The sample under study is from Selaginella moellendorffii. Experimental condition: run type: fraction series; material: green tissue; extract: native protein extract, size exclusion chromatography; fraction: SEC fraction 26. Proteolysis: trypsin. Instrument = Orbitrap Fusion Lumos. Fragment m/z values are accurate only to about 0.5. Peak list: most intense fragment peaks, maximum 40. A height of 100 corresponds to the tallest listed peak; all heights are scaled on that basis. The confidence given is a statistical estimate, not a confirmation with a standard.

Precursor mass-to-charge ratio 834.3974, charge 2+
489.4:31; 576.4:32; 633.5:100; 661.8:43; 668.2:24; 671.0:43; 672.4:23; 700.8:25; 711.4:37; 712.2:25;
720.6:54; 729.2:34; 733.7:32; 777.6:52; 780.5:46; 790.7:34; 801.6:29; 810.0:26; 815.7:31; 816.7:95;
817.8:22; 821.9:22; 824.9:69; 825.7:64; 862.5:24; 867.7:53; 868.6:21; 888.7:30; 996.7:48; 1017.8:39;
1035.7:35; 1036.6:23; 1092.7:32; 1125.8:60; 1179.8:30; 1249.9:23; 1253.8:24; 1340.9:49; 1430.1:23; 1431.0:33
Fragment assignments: y5 (489.4) | y6 (576.4) | y7 (633.5) | y13²⁺ (671.0) | b6 (672.4) | y14²⁺ (720.6) | y8 (780.5) | b7 (801.6) | y9 (867.7) | y9 13C (868.6) | b8 (888.7) | y10 (996.7) | b9 (1035.7) | b9 13C (1036.6) | b10 (1092.7) | y11 (1125.8) | b11 (1179.8) | y12 (1253.8) | y13 (1340.9)
First choice: DIVSQEESFGSGGSIR (confidence 99%)
Modifications: none; Calculated monoisotopic mass: 1666.7798 Da; Intensity explained: 50%; Bond coverage: 10 of 15; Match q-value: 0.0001; Protein: Glycosyltransferase (SELMODRAFT_95938, D8RK33); Position in protein: 56-71; Species: Selaginella moellendorffii; Measured neutral mass: 1666.780 Da; Residues whose order the peaks leave open: D1-I2, G12-R16